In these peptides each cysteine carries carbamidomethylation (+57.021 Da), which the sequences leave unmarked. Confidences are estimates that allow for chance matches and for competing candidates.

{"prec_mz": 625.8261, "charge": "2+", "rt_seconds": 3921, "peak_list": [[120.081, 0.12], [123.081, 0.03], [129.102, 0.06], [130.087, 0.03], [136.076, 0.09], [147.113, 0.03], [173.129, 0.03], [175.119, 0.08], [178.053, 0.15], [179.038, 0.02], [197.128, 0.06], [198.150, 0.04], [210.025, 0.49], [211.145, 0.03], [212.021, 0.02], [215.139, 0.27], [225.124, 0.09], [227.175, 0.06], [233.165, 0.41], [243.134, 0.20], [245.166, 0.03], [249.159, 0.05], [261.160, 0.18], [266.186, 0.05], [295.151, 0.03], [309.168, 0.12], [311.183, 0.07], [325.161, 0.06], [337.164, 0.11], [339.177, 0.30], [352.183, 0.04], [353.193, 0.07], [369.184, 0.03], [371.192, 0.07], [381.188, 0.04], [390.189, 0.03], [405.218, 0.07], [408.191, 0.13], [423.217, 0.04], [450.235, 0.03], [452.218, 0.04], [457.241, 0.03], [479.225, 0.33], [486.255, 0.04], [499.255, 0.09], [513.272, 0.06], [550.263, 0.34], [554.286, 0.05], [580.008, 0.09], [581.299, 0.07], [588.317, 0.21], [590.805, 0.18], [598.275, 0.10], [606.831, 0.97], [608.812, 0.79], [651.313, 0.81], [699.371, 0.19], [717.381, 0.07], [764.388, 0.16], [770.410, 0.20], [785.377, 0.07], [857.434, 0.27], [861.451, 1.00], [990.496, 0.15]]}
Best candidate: FIEPITAACTK, probability 99%
Modifications: only the fixed ones
Formula: C56H91N13O17S
Theoretical neutral mass: 1249.6377 Da
Intensity explained: 37%
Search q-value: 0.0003
Source protein: Chitin-binding type-2 domain-containing protein (CHLRE_08g363100v5, A0A2K3DGN6)
Protein positions: 1054-1064
Precursor neutral mass: 1249.638 Da
Order not shown by the fragments: F1-I2, C9-T10
Labelled peaks:
ion	m/z
y8	861.451
y6	651.313
a2	233.165
y5	550.263
y4	479.225
b2	261.160
y7	764.388
y9	990.496
y3	408.191
F immonium	120.081
y1-H2O	129.102
y1	147.113
y1-NH3	130.087

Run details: Species of origin: Chlamydomonas reinhardtii. Sample details: material: isolated lipid droplets; treatment: nitrogen starvation; genotype: abhd1-1 knockout. Digestion of the proteins employed trypsin. Which instrument? Q Exactive HF.